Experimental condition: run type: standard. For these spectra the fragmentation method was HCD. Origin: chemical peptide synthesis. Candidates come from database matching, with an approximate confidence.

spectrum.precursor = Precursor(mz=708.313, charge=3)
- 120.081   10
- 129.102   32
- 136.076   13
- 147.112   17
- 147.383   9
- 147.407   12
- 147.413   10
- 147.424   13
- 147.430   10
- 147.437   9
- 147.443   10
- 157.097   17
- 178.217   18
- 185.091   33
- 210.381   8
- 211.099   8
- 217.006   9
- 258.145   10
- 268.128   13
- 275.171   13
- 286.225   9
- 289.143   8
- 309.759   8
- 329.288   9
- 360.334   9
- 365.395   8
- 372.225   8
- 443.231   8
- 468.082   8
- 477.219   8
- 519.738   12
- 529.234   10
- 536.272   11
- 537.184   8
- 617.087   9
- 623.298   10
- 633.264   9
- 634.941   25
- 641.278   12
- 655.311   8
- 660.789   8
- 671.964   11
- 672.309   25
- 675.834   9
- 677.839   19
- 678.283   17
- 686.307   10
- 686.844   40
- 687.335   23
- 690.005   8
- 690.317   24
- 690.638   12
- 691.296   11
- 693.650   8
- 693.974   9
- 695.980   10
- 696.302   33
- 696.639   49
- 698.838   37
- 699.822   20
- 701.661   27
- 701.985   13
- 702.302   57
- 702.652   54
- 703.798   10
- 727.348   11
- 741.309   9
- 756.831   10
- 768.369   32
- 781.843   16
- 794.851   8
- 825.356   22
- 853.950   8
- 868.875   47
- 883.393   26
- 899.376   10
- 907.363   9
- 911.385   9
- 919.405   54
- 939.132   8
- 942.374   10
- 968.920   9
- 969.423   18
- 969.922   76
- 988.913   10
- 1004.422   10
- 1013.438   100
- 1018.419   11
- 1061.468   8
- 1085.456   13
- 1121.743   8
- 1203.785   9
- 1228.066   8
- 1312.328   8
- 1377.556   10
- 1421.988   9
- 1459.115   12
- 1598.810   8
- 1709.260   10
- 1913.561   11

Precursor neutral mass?
By the relation M = (m/z − 1.00728) × 3, M is 2121.917 Da.

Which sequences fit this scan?
PSTTSSGKYEDSDGC(cam)YLQK
Estimated confidence: 99%

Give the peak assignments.
129.102 y1-H2O; 136.076 immonium Y; 147.112 y1; 157.097 a2; 185.091 b2; 258.145 a3; 268.128 b3-H2O; 275.171 y2; 519.738 b10 2+; 678.283 b13 2+; 702.302 p-H2O 3+; 768.369 y6; 781.843 y13 2+; 825.356 y14 2+; 868.875 y15 2+; 883.393 y7; 919.405 y16 2+; 969.922 y17 2+; 988.913 b18 2+; 1004.422 y18-H2O 2+; 1013.438 y18 2+; 1085.456 y9; 1377.556 y11

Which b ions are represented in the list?
b2, b10, b13 and b18.

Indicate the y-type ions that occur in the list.
y1, y2, y6, y7, y9, y11, y13, y14, y15, y16, y17 and y18.

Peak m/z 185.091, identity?
What appears at m/z 185.091 is b2, namely the first 2 residues (PS), charge 1+.

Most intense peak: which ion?
The ion y18 2+ gives the peak at m/z 1013.438; it corresponds to the last 18 residues (STTSSGKYEDSDGCYLQK), charge 2+.